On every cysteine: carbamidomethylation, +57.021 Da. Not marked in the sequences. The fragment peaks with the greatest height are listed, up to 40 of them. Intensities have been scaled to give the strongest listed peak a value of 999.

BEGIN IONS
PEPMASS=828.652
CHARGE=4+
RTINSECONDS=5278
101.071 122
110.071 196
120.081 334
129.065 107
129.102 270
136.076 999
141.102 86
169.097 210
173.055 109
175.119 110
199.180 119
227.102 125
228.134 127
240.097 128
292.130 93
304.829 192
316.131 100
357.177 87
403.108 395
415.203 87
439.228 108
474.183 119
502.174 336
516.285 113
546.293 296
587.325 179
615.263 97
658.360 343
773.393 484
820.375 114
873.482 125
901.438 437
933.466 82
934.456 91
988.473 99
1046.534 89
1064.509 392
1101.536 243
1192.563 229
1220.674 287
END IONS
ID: DGDDVIIIGVFKGESDPAYQQYQDAANNLR - 0.90
Calculated monoisotopic mass: 3310.5742 Da
Explained intensity: 64%
Bonds covered: 12 of 29
Organism: Homo sapiens
Matched peaks:
m/z 175.119: y1
m/z 516.285: y4
m/z 587.325: y5
m/z 658.360: y6
m/z 773.393: y7
m/z 901.438: y8
m/z 1064.509: y9
m/z 1192.563: y10
m/z 173.055: b2
m/z 403.108: b4
m/z 502.174: b5
m/z 615.263: b6
m/z 474.183: a5
m/z 141.102: int(PA-28)
m/z 169.097: int(PA)
m/z 228.134: int(NL)
m/z 292.130: int(YQ)
m/z 101.071: imm. Q
m/z 120.081: imm. F
m/z 136.076: imm. Y

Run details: The biological source of the sample is Homo sapiens. Sample conditions: material: liver tissue; method: LC-MS/MS, Q Exactive HF. The protease here was trypsin. Fragmentation type: HCD.